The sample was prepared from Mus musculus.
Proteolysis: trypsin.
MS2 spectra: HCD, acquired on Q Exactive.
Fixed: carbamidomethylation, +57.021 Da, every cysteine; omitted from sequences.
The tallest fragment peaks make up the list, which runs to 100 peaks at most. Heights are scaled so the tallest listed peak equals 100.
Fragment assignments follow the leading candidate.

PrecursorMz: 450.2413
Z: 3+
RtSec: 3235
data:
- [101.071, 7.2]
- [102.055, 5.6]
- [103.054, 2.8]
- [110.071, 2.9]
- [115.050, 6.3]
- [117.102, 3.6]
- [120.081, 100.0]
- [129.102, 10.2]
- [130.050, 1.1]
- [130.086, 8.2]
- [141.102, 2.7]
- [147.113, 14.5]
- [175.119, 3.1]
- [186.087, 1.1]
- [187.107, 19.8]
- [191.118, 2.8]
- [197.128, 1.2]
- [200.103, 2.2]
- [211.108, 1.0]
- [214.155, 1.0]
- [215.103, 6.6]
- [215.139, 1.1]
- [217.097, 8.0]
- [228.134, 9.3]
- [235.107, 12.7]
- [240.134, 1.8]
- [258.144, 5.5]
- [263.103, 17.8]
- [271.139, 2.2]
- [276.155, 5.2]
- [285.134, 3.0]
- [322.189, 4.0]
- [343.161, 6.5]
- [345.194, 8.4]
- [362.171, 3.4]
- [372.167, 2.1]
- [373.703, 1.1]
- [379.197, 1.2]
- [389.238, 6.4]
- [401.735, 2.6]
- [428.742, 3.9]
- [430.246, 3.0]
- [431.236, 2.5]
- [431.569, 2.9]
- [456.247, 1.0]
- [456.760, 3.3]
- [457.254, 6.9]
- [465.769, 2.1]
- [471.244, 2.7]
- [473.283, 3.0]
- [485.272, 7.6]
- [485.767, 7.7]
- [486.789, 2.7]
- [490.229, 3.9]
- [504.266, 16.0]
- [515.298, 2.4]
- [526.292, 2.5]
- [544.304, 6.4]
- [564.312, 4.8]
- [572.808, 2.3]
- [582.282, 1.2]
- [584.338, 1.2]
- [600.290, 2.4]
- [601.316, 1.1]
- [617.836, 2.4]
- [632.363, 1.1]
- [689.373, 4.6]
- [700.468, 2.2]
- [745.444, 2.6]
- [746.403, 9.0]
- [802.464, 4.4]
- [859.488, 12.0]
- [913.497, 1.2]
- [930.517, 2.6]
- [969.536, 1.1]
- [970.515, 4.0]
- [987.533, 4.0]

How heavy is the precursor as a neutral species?
It is 1347.702 Da, since (m/z − 1.00728) × 3 gives that value.

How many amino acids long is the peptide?
A total of 10 residues.

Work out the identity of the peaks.
101.071 (Imm-Q), 102.055 (Imm-E), 120.081 (Imm-F), 129.102 (y1-H2O), 130.086 (y1-NH3), 147.113 (y1), 187.107 (internal-DV-CO), 215.103 (internal-DV), 228.134 (internal-VQ), 235.107 (a2), 258.144 (y2-H2O), 263.103 (b2), 276.155 (y2), 343.161 (internal-DVQ), 362.171 (b3), 373.703 (y5++), 389.238 (y3), 430.246 (y6++), 456.247 (internal-DVQL), 485.272 (y7-H2O++), 485.767 (y7-NH3++), 490.229 (b4), 504.266 (y4), 584.338 (internal-LK[+114.0429]DL), 746.403 (y5), 859.488 (y6), 969.536 (y7-H2O), 970.515 (y7-NH3)

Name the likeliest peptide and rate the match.
FDVQLK[+114.0429]DLEK - very strong, 99%

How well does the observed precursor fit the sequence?
Referenced to the computed m/z of 450.2418, the error is -1.0 ppm.

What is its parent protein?
Small ribosomal subunit protein uS8 (Rps15a, P62245), residues 79 to 88.